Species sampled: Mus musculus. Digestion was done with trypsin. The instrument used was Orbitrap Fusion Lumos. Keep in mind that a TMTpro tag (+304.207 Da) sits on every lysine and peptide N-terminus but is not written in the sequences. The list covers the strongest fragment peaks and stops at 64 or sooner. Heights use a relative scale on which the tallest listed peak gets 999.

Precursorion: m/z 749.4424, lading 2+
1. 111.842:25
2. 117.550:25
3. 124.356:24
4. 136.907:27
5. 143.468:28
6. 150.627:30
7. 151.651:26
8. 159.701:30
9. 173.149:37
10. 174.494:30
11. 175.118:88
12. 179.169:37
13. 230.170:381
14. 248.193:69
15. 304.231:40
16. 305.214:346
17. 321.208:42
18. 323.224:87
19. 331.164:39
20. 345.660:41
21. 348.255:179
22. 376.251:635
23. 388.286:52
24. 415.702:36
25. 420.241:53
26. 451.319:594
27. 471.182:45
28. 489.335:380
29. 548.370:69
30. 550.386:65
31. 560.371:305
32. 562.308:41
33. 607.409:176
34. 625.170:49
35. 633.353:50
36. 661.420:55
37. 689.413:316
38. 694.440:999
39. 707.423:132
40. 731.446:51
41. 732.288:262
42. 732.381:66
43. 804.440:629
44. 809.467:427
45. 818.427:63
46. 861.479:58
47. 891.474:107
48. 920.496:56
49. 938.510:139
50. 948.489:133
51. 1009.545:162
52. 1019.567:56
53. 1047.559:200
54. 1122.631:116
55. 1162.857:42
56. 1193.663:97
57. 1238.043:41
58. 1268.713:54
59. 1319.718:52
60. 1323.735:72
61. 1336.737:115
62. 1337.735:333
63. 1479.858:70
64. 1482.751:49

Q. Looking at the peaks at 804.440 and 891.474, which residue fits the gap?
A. A residue mass of 87.032, that of serine (S), matches the observed gap of 87.034.

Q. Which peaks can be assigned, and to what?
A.
451.319	y(1) +K
550.386	y(2) +V
607.409	y(3) +G
694.440	y(4) +S
809.467	y(5) +N(deam)
938.510	y(6) +E
1009.545	y(7) +A
1122.631	y(8) +L
376.251	b(1) +A
489.335	b(2) +L
560.371	b(3) +A
689.413	b(4) +E
804.440	b(5) +N(deam)
891.474	b(6) +S
948.489	b(7) +G
1047.559	b(8) +V
920.496	y(6)-18
348.255	a(1)
661.420	a(4)
1019.567	a(8)
305.214	tag ion

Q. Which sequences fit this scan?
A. ALAEN(deam)SGVK (0.99)

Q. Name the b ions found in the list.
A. b1, b2, b3, b4, b5, b6, b7 and b8.

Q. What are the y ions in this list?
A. y1, y2, y3, y4, y5, y6, y7 and y8.

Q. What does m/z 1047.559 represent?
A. m/z: 1047.559 | Ion: b(8) | Description: the first 8 residues (ALAENSGV), charge 1+